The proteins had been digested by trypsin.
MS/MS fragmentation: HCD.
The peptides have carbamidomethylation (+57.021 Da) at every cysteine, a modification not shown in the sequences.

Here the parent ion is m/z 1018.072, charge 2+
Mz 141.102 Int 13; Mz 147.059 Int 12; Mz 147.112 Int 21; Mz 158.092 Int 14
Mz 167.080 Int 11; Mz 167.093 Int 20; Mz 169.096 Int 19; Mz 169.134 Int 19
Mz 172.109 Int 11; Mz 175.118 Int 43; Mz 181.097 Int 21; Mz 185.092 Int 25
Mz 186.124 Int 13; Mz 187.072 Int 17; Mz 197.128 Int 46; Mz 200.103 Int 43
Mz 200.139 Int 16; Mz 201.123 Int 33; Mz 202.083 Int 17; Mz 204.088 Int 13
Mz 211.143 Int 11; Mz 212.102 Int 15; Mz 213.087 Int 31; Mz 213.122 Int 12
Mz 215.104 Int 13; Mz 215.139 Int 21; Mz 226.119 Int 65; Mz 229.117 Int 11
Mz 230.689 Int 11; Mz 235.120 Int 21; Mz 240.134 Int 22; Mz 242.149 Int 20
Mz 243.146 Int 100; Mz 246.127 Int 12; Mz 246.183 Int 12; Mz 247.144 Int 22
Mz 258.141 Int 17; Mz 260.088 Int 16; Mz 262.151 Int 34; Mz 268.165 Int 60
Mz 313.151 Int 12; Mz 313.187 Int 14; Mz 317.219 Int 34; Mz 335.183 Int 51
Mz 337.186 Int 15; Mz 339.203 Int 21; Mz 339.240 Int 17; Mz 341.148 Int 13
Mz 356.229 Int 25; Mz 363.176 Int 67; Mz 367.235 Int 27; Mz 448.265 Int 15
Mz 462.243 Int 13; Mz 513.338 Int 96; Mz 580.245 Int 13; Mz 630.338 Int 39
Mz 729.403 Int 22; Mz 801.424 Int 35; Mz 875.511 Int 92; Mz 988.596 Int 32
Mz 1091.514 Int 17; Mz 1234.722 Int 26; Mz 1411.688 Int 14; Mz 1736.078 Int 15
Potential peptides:
- AK[Carbamyl]LSSGDVFVIPAGHPVAVK | tentative
Observed mass: 2034.129 Da
Fragment matches: {"y1": 147.11, "y2": 246.18, "y3": 317.22, "y5": 513.34, "y9": 875.51, "y10": 988.60, "y12": 1234.72, "b2": 243.15, "b3": 356.23, "b8": 801.42, "b2-NH3": 226.12, "b3-NH3": 339.20, "internal SGD": 260.09, "internal PVA": 268.17, "internal PAGH": 363.18, "internal PVAV": 367.24}